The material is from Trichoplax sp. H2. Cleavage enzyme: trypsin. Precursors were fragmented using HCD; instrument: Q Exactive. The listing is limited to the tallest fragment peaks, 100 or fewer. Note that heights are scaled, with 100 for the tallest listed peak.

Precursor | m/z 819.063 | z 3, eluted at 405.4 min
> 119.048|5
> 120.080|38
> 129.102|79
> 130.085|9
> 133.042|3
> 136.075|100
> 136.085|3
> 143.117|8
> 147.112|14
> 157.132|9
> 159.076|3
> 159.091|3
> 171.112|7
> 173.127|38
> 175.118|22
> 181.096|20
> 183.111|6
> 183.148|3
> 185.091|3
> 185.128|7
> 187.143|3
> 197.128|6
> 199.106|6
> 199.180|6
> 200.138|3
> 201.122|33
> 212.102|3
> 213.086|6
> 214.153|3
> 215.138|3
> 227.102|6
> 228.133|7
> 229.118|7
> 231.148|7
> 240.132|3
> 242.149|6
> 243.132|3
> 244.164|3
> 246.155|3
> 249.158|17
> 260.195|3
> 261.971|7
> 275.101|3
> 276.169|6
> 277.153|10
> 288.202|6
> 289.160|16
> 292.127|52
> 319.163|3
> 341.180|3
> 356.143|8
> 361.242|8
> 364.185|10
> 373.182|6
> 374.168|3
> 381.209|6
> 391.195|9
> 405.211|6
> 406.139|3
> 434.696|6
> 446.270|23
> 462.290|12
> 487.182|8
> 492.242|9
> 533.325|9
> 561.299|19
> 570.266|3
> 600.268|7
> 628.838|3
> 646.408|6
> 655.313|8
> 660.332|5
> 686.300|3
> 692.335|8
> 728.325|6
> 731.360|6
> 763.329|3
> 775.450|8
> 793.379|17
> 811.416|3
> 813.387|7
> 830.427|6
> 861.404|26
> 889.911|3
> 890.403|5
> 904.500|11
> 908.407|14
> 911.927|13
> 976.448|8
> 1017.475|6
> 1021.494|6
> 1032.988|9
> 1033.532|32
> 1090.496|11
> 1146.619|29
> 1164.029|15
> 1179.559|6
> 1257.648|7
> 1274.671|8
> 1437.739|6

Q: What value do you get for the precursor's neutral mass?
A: With 1.00728 as the proton mass, (m/z − 1.00728) × 3 = 2454.167 Da.

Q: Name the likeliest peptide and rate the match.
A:
  KFDLETPWEQFPAYREENR	99%

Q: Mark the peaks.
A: y1 at 175.118, y2 at 289.160, y10++ at 655.313, y13++ at 861.404, y14++ at 911.927, y15++ at 976.448, y16++ at 1032.988, y17++ at 1090.496, y18++ at 1164.029, b2 at 276.169, b3 at 391.195, y8-NH3 at 1017.475, b3-H2O at 373.182, b3-NH3 at 374.168, precursor-NH3+++ at 813.387, F immonium at 120.080, Y immonium at 136.075, W immonium at 159.091
Likely co-fragmented peptide: SLYQIEEELATTIK [z=2] - y1 at 147.112, b2 at 201.122, y2 at 260.195, y3 at 361.242, b3 at 364.185, y4 at 462.290, b4 at 492.242, y5 at 533.325, y6 at 646.408, y7 at 775.450, y8 at 904.500, y9 at 1033.532, y10 at 1146.619, y11 at 1274.671, y12 at 1437.739